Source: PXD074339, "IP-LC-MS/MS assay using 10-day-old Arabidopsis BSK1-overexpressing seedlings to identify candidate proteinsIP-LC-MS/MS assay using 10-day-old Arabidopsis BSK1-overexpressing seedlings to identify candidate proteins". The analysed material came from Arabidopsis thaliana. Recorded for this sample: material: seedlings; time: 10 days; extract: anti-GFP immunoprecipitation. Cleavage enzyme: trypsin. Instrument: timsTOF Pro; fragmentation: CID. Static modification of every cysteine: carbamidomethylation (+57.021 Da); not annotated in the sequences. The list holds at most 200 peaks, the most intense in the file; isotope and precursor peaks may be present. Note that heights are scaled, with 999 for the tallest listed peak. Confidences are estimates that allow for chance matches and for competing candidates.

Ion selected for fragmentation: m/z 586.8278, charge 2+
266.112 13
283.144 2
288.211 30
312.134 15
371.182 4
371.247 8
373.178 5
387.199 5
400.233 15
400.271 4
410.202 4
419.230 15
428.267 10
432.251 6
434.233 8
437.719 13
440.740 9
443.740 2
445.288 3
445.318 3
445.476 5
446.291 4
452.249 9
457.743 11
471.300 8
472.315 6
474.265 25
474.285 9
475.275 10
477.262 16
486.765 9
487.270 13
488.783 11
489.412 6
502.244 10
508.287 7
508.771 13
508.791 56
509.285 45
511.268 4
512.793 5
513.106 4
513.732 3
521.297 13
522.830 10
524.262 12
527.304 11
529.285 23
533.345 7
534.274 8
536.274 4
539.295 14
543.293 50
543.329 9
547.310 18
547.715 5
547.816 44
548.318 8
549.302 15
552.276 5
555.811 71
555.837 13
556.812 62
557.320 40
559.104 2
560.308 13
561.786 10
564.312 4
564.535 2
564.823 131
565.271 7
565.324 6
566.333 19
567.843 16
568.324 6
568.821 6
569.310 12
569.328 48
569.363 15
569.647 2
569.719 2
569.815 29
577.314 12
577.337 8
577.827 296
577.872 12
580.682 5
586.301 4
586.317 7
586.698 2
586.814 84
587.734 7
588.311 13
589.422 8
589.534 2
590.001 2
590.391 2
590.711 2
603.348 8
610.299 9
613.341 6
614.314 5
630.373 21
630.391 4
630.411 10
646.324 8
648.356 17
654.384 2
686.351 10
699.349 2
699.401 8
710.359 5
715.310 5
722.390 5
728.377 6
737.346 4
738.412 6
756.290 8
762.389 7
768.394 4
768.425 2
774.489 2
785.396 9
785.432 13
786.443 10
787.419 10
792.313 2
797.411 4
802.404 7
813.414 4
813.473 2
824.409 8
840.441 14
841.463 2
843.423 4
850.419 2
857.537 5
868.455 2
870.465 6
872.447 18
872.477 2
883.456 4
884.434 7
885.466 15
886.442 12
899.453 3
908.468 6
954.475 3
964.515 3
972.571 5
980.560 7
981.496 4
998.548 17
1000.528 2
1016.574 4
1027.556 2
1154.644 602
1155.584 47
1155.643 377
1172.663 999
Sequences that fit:
1) ITRGDRGELR	strong
Precursor error: -1.0 ppm; Share of listed intensity explained: 36%; Bonds covered: 6 of 9; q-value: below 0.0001; Neutral mass: 1171.641 Da; Residues whose order the peaks leave open: I1-R3, G7-E8
Explained peaks:
  474.265 y4
  630.373 y5
  371.247 b3
  428.267 b4
  543.293 b5
  699.401 b6
  885.466 b8
  998.548 b9
  613.341 y5-NH3
  728.377 y6-NH3
  785.396 y7-NH3
  738.412 b7-H2O
  434.233 b8-H2O²⁺
  400.271 a4
  577.827 p-H2O²⁺
  1172.663 p